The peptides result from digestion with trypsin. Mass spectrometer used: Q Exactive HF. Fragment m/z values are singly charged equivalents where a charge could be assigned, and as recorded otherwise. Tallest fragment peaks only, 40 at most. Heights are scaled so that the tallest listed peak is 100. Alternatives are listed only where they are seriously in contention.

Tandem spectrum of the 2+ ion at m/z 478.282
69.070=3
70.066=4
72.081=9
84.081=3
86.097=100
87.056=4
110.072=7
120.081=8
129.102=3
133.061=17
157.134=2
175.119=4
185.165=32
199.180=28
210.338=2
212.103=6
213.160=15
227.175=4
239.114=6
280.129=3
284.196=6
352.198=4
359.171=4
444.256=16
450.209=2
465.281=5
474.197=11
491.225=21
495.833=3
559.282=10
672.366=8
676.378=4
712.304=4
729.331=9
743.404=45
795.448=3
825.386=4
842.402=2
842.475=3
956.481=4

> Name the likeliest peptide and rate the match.
IVALDTPAR
Reliability: confident, 99%

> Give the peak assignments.
175.119 y1 +R | 444.256 y4 +TPA | 559.282 y5 +D | 672.366 y6 +L | 743.404 y7 +A | 842.475 y8 +V | 213.160 b2 +IV | 284.196 b3 +A | 185.165 a2 | 70.066 immonium P | 72.081 immonium V | 86.097 immonium L/I